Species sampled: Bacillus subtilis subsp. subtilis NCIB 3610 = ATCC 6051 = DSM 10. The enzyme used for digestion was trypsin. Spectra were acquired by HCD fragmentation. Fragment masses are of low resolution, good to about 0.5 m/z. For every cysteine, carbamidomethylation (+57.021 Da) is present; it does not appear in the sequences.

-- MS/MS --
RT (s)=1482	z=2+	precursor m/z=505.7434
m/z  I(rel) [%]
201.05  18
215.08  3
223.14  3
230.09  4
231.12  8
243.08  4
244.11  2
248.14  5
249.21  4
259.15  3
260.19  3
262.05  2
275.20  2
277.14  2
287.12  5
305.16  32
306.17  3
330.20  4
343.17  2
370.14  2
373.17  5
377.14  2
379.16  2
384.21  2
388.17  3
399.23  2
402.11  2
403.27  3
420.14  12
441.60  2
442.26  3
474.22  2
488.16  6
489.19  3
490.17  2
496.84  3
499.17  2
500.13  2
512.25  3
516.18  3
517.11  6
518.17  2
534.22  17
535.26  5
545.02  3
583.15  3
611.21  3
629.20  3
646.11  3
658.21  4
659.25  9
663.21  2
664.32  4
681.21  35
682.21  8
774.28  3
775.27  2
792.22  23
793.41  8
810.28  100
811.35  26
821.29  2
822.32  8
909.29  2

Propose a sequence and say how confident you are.
SIEFNDGTK
Probability: 99%

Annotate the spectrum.
mz,ion
201.05,b2
230.09,y2-H2O
231.12,y2-NH3
248.14,y2
287.12,y3-H2O
305.16,y3
330.20,b3
402.11,y4-H2O
420.14,y4
516.18,y5-H2O
534.22,y5
535.26,y5 iso1
681.21,y6
682.21,y6 iso1
792.22,y7-H2O
793.41,y7-H2O iso1
810.28,y7
811.35,y7 iso1

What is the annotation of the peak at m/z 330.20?
It is b3 at m/z 330.20: the first 3 residues (SIE), charge 1+.

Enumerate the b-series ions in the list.
b2 and b3.

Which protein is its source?
Penicillin-binding protein 1A/1B (ponA, P39793), residues 520 to 528.